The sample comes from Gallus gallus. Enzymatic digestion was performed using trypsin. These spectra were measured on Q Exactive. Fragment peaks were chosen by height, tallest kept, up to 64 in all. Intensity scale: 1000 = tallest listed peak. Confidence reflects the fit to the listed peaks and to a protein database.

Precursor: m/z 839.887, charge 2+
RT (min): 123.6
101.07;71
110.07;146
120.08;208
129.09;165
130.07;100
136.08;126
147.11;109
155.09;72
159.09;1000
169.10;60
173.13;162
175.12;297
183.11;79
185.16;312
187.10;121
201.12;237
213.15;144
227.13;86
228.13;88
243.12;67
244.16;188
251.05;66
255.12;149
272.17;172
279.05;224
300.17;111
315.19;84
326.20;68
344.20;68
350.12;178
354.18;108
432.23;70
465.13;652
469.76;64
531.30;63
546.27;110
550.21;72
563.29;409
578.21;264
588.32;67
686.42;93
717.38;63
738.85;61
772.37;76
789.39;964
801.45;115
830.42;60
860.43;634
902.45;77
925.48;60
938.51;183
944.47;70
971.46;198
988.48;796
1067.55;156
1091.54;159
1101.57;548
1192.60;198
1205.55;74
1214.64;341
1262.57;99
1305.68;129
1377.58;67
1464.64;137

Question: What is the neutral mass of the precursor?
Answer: It is 1677.759 Da, since (m/z − 1.00728) × 2 gives that value.

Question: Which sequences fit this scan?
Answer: C(mmts)EWLIQAPEPYQR, firm, 99%

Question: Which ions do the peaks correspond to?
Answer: imm Q (101.07), imm Y (136.08), imm W (159.09), int AP (169.10), y1 (175.12), a2 (251.05), b2 (279.05), int WL (300.17), b3 (465.13), y4-NH3 (546.27), a4 (550.21), y4 (563.29), b4 (578.21), y6-NH3 (772.37), y6 (789.39), y7 (860.43), y8-NH3 (971.46), y8 (988.48), y9 (1101.57)

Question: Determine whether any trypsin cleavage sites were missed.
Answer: None present.